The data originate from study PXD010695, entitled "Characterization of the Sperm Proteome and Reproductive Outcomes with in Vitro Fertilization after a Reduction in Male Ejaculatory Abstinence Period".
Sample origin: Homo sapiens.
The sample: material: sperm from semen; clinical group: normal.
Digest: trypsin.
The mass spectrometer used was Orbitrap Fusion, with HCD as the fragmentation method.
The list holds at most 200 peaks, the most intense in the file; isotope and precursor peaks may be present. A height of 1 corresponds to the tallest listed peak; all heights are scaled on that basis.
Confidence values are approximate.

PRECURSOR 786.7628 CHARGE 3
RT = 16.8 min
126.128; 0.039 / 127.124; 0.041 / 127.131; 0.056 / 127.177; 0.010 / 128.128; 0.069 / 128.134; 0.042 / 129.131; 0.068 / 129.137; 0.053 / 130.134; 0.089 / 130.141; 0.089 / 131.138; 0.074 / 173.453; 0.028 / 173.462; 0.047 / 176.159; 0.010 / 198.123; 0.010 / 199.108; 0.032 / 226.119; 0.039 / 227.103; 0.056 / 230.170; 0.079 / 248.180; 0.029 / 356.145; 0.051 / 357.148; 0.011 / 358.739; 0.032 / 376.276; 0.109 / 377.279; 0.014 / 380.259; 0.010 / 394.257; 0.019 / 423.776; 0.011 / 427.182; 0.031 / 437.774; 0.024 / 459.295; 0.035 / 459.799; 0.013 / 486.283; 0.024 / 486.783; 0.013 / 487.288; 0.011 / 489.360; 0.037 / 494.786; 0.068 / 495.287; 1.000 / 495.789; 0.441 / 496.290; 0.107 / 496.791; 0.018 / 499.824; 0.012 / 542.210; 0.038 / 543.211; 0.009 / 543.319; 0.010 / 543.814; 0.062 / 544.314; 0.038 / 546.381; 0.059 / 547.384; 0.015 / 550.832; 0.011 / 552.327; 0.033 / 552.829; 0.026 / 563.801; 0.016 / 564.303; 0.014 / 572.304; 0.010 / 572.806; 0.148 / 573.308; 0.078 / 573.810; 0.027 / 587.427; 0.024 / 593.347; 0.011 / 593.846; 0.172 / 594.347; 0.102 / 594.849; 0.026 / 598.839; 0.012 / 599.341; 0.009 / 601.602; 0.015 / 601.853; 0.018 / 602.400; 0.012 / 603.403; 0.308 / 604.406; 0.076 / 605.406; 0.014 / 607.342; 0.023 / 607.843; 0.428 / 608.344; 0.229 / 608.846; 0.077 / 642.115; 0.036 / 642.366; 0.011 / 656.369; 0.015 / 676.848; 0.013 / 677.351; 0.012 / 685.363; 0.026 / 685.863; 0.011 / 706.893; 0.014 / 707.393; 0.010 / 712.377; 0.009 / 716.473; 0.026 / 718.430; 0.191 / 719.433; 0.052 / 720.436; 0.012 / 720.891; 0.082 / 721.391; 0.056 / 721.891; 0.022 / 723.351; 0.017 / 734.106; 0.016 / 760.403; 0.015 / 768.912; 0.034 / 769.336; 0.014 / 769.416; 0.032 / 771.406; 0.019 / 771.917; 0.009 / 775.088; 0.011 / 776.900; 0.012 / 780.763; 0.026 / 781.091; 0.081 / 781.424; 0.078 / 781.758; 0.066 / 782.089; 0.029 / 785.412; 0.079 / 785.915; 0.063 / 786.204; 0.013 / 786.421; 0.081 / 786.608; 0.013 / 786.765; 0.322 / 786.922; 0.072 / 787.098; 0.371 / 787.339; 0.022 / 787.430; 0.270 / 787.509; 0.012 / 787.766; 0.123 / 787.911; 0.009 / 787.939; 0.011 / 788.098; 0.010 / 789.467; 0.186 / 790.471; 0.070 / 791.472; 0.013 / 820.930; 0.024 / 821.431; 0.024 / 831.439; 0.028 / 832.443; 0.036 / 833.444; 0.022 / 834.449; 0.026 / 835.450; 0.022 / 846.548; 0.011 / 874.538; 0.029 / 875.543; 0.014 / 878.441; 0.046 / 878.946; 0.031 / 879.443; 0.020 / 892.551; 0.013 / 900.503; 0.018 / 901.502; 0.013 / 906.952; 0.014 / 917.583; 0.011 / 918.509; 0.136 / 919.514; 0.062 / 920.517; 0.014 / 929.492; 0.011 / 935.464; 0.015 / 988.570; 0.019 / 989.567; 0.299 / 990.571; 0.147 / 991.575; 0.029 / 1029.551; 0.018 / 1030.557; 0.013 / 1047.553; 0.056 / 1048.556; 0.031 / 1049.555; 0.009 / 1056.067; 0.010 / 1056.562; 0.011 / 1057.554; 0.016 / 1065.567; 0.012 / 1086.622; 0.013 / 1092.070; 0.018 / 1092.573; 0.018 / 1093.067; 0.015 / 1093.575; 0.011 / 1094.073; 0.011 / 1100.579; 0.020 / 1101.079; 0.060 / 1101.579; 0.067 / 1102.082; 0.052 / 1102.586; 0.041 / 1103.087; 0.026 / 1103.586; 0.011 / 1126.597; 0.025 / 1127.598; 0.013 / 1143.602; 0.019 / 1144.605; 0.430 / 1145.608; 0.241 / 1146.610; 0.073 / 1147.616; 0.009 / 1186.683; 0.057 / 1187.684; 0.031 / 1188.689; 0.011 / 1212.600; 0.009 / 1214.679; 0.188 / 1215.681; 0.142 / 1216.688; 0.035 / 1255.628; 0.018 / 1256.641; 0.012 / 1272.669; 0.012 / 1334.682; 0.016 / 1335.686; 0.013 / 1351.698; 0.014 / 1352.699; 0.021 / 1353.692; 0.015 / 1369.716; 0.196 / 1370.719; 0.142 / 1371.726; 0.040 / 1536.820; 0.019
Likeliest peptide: (+229.16)-K(+229.16)EASDPQPEEADGGLK(+229.16)
Certainty: confident
Formula: C93[13C]12H171N22[15N]3O35
Theoretical neutral mass: 2357.2683 Da
Mass error: -0.7 ppm
Matched intensity: 82%
Cleavages seen: 15 of 15
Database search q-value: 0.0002
Source protein: F-actin-capping protein subunit alpha-1 (CAPZA1, P52907)
Protein positions: 103-118
Measured neutral mass: 2357.267 Da
Residues the ladder does not order: none
Fragment ions: 126.128 = reporter ion, 127.124 = reporter ion, 127.131 = reporter ion, 128.128 = reporter ion, 128.134 = reporter ion, 129.131 = reporter ion, 129.137 = reporter ion, 130.134 = reporter ion, 130.141 = reporter ion, 131.138 = reporter ion, 198.123 = internal-PQ-CO, 199.108 = internal-PE-CO, 226.119 = internal-PQ, 227.103 = internal-PE, 230.170 = cleaved tag, 356.145 = internal-PEE, 357.148 = internal-PEE isotope, 358.739 = b2^2+, 376.276 = y1, 377.279 = y1 isotope, 394.257 = b3^2+, 427.182 = internal-PEEA, 437.774 = b4^2+, 486.283 = b5-H2O^2+, 486.783 = b5-H2O^2+ isotope, 487.288 = b5-H2O^2+ 2nd isotope, 489.360 = y2, 495.287 = b5^2+, 495.789 = b5^2+ isotope, 496.290 = b5^2+ 2nd isotope, 496.791 = b5^2+ 3rd isotope, 542.210 = internal-PEEAD, 543.211 = internal-PEEAD isotope, 543.814 = b6^2+, 544.314 = b6^2+ isotope, 546.381 = y3, 547.384 = y3 isotope, 563.801 = y9-H2O^2+, 564.303 = y9-H2O^2+ isotope, 572.806 = y9^2+, 573.308 = y9^2+ isotope, 573.810 = y9^2+ 2nd isotope, 587.427 = b1, 598.839 = b7-H2O^2+, 599.341 = b7-H2O^2+ isotope, 603.403 = y4, 604.406 = y4 isotope, 605.406 = y4 2nd isotope, 607.843 = b7^2+, 608.344 = b7^2+ isotope, 608.846 = b7^2+ 2nd isotope, 656.369 = b8^2+, 676.848 = y11-NH3^2+, 677.351 = y11-NH3^2+ isotope, 685.363 = y11^2+, 685.863 = y11^2+ isotope, 712.377 = b9-NH3^2+, 716.473 = b2, 718.430 = y5, 719.433 = y5 isotope, 720.436 = y5 2nd isotope, 720.891 = b9^2+, 721.391 = b9^2+ isotope, 721.891 = b9^2+ 2nd isotope, 776.900 = b10-NH3^2+, 780.763 = p-H2O^3+, 781.091 = p-NH3^3+, 781.424 = p-NH3^3+ isotope, 781.758 = p-NH3^3+ 2nd isotope, 782.089 = p-NH3^3+ 3rd isotope, 786.765 = p^3+, 787.098 = p^3+ isotope, 787.430 = p^3+ 2nd isotope, 787.766 = p^3+ 3rd isotope, 789.467 = y6, 790.471 = y6 isotope, 791.472 = y6 2nd isotope, 820.930 = b11^2+, 821.431 = b11^2+ isotope, 846.548 = a4, 874.538 = b4, 875.543 = b4 isotope, 878.441 = b12^2+, 878.946 = b12^2+ isotope, 879.443 = b12^2+ 2nd isotope, 900.503 = y7-H2O, 901.502 = y7-H2O isotope, 906.952 = b13^2+, 918.509 = y7, 919.514 = y7 isotope, 920.517 = y7 2nd isotope, 935.464 = b14^2+, 989.567 = b5, 990.571 = b5 isotope, 991.575 = b5 2nd isotope, 1029.551 = y8-H2O, 1030.557 = y8-H2O isotope, 1047.553 = y8, 1048.556 = y8 isotope, 1049.555 = y8 2nd isotope, 1086.622 = b6, 1126.597 = y9-H2O, 1127.598 = y9-H2O isotope, 1144.605 = y9, 1145.608 = y9 isotope, 1146.610 = y9 2nd isotope, 1147.616 = y9 3rd isotope, 1186.683 = a7, 1187.684 = a7 isotope, 1188.689 = a7 2nd isotope, 1214.679 = b7, 1215.681 = b7 isotope, 1216.688 = b7 2nd isotope, 1255.628 = y10-NH3, 1256.641 = y10-NH3 isotope, 1272.669 = y10, 1351.698 = y11-H2O, 1352.699 = y11-NH3, 1353.692 = y11-NH3 isotope, 1369.716 = y11, 1370.719 = y11 isotope, 1371.726 = y11 2nd isotope